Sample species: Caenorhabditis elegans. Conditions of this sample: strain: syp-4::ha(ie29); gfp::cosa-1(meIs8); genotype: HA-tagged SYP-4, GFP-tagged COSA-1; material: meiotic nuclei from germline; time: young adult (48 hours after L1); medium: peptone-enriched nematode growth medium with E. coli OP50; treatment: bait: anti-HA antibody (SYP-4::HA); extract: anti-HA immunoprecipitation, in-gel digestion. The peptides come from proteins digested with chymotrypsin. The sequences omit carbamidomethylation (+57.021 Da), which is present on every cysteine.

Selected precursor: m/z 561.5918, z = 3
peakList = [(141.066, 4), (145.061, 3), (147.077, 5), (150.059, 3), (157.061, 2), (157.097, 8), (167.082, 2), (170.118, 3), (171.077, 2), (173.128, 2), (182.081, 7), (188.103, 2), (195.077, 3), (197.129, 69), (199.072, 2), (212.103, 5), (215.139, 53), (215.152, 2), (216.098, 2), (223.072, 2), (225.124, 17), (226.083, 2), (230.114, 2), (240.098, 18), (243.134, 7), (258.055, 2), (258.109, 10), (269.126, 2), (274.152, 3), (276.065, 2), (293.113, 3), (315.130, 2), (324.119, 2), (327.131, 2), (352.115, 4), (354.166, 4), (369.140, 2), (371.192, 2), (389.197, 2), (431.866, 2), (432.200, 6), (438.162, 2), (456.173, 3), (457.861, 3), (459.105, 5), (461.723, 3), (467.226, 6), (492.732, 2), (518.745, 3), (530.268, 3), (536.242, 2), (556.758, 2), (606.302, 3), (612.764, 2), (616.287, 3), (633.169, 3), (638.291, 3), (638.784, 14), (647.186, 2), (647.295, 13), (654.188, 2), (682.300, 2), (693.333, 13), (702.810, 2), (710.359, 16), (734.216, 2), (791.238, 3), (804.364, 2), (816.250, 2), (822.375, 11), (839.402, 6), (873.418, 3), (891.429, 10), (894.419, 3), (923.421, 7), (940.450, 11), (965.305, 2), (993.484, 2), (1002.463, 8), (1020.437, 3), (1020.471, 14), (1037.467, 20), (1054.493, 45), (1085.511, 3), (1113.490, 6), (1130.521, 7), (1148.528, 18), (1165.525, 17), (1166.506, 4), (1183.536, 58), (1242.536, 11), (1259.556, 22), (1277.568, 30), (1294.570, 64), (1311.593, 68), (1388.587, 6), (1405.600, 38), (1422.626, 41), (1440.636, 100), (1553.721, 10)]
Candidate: ELEQENTESRREY, 99%
PTMs: none
Formula: C68H107N21O29
Calculated mass: 1681.7544 Da
Mass error: -0.5 ppm
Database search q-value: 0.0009
Neutral mass: 1681.754 Da
What each peak is: 182.081 = y1; 188.103 = NT-CO internal; 215.139 = a2; 216.098 = NT internal; 225.124 = b2-H2O; 230.114 = EQ-CO internal; 240.098 = EQ-H2O internal; 243.134 = b2; 258.109 = EQ internal; 293.113 = y2-H2O; 354.166 = b3-H2O; 371.192 = LEQ internal; 461.723 = y7-H2O++; 467.226 = y3; 518.745 = y8-H2O++; 606.302 = y4-NH3; 647.295 = y10-H2O++; 693.333 = y5-NH3; 710.359 = y5; 822.375 = y6-NH3; 839.402 = y6; 923.421 = y7-NH3; 940.450 = y7; 1037.467 = y8-NH3; 1054.493 = y8; 1165.525 = y9-H2O; 1166.506 = y9-NH3; 1183.536 = y9; 1294.570 = y10-NH3; 1311.593 = y10; 1422.626 = y11-H2O; 1440.636 = y11; 1553.721 = y12